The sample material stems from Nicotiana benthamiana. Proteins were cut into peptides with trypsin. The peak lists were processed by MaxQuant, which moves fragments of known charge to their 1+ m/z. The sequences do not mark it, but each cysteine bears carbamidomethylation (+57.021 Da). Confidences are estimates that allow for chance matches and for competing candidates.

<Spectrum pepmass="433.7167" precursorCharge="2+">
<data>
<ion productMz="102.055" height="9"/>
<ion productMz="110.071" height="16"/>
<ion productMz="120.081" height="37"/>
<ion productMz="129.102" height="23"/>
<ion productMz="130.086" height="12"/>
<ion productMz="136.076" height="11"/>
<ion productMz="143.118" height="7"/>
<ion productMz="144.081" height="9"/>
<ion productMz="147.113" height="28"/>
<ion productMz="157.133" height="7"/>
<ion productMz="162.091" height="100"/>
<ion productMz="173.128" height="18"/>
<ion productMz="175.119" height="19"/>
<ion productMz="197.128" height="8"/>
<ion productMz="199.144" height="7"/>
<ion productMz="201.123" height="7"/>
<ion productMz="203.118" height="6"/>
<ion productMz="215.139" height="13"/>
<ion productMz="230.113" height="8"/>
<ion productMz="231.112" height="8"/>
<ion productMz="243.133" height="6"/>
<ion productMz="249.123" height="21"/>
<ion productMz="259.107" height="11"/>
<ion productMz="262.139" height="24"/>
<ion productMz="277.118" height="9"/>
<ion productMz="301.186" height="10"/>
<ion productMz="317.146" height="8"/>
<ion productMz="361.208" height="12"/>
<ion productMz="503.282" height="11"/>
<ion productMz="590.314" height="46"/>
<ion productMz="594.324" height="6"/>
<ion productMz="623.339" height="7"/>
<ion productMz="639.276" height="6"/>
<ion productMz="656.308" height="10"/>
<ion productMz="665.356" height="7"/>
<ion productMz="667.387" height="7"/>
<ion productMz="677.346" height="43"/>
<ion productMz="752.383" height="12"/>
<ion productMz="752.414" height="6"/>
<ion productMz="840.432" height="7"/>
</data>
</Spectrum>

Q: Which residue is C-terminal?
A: Lysine, i.e. K.

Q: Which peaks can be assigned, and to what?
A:
F immonium: 120.081
y1-18: 129.102
y1-17: 130.086
y1: 147.113
a1: 162.091
internal SAA: 230.113
a2: 249.123
b2-18: 259.107
y2: 262.139
b2: 277.118
internal SSAA: 317.146
y3: 361.208
y5: 503.282
y6: 590.314
y7: 677.346

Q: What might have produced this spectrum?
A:
1. [Acetyl]-FSSAAVDK: 85%